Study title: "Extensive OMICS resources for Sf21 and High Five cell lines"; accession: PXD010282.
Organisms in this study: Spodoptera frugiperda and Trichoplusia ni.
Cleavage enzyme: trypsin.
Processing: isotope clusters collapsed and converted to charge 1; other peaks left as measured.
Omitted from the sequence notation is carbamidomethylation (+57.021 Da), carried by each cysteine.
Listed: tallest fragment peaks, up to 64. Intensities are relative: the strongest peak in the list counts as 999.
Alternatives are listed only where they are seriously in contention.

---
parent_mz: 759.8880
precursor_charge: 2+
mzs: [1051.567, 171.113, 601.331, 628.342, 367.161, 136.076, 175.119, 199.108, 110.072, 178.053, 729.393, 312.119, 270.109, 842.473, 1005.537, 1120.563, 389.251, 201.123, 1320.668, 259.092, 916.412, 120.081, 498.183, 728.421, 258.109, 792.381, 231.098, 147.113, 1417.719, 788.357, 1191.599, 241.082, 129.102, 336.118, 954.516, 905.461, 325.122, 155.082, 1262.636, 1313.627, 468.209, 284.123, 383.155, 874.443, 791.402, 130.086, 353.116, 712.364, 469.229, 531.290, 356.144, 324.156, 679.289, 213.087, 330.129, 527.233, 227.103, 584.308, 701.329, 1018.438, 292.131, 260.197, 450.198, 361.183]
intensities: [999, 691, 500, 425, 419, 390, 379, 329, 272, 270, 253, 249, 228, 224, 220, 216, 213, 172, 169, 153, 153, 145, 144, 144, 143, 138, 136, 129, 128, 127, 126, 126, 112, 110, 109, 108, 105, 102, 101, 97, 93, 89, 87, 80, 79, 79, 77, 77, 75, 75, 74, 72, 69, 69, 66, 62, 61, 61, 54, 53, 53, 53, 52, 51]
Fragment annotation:
ion	m/z
y9	1051.567
a2	171.113
internal PPGD	367.161
b2	199.108
internal PGD	270.109
y12	1320.668
y6	728.421
y1	147.113
y13	1417.719
y1-H2O	129.102
y8	954.516
b5	468.209
y1-NH3	130.086
internal PEEL	469.229
internal EPE	356.144
internal PPE	324.156
internal PPEPEE	679.289
y2	260.197
b5-H2O	450.198
Proposed peptides:
1. TPPGDPPEPEELIK (99%)
Mods: none
Molecular formula: C68H107N15O24
Calculated monoisotopic mass: 1517.7613 Da
Matched intensity: 37%
Neutral mass: 1517.761 Da
Order taken from the database: P3-D5, P7-E8, P9-L12